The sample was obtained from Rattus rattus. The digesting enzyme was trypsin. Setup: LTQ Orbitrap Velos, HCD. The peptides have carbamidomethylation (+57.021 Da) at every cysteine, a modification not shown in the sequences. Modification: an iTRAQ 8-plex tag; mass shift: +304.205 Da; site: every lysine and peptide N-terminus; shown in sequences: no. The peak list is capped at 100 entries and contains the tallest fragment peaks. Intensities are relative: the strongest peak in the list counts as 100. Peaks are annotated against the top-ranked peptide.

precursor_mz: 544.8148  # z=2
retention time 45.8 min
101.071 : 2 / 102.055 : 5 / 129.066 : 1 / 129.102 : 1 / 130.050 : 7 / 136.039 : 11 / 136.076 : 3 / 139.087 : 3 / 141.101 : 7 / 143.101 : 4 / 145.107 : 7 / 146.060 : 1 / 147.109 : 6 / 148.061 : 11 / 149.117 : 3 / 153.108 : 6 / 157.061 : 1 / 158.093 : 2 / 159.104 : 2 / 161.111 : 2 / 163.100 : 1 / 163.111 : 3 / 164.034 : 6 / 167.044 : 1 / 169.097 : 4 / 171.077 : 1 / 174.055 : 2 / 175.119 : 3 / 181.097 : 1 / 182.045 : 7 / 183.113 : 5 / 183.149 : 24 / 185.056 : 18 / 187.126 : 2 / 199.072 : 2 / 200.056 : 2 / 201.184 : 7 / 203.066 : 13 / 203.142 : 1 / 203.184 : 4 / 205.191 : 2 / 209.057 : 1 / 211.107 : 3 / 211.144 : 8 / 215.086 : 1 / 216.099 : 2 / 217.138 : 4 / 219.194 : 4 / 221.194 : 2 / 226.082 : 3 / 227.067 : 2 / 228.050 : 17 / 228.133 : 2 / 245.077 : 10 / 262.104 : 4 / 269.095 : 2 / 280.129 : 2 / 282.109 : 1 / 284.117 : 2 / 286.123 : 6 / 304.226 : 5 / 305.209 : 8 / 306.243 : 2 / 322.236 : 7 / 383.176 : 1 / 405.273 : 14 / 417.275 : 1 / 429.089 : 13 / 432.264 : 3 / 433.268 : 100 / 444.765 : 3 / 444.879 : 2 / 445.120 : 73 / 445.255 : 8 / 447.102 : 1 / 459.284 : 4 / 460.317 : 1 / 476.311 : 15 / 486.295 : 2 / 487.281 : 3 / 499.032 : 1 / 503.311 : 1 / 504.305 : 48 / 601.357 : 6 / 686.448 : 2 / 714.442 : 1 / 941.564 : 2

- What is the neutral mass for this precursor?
  The value is 1087.615 Da, the product of (m/z − 1.00728) and 2.

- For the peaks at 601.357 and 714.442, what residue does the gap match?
  The gap is 113.085, which matches leucine or isoleucine (L/I), residue mass 113.084.

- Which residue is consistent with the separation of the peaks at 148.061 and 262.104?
  The match is asparagine (N): gap 114.043, residue mass 114.043.

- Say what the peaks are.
  148.061 = y1+ +E, 262.104 = y2+ +N, 433.268 = b1+ +Q, 504.305 = b2+ +A, 601.357 = b3+ +P, 714.442 = b4+ +I, 941.564 = b6+ +LN, 130.050 = y1-H2O+, 245.077 = y2-NH3+, 486.295 = b2-H2O+, 487.281 = b2-NH3+, 405.273 = a1+, 476.311 = a2+, 686.448 = a4+, 101.071 = imm(Q), 102.055 = imm(E), 305.209 = intact tag

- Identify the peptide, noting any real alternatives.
    QAPILNE (very high)

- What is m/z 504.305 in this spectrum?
  The m/z 504.305 peak is b2+, meaning the first 2 residues (QA), charge 1+.

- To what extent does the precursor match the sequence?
  m/z (calc) = 544.8163; error = -2.7 ppm.

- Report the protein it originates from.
  Sugar phosphate exchanger 3 (Slc37a3, A6IEU5, Rattus norvegicus), residues 488 to 494.